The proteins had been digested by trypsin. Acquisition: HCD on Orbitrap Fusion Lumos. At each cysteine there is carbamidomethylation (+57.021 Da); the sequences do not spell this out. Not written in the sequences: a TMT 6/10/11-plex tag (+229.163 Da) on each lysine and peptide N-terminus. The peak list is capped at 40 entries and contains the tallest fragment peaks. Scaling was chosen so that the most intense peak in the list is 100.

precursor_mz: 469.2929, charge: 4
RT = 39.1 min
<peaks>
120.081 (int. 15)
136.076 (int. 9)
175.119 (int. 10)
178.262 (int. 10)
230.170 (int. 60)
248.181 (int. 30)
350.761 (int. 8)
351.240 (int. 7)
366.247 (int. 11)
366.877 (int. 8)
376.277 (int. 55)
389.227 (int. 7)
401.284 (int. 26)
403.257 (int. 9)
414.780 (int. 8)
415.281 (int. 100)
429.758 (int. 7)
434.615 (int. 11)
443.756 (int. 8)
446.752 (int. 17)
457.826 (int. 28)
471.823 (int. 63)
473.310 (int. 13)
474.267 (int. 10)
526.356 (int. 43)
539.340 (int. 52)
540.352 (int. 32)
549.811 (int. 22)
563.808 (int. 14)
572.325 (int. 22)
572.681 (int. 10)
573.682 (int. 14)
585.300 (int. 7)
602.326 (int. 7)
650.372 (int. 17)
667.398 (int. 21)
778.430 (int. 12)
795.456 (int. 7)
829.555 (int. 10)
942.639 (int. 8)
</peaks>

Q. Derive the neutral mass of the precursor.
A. The expression (m/z − 1.00728) × 4 evaluates to 1873.142 Da.

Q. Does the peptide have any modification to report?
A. No, none to report.

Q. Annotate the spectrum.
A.
  376.277 y1
  539.340 y2
  667.398 y3
  795.456 y4
  350.761 b2(2+)
  829.555 b3
  415.281 b3(2+)
  942.639 b4
  471.823 b4(2+)
  540.352 b5(2+)
  403.257 b6(3+)
  650.372 y3-17
  778.430 y4-17
  136.076 imm. Y
  230.170 cleaved tag

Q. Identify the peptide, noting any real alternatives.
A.
1) IKELHQQYK (almost certain, 99%)

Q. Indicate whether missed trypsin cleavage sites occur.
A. Cleavage was missed after K2, for a total of 1.

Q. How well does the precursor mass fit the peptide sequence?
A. Expected m/z 469.2921; deviation +1.6 ppm.

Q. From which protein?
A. Lysine-specific histone demethylase 1A (Kdm1a, A0A9J7FBJ8), residues 589 to 597 (shared; other genes: 1).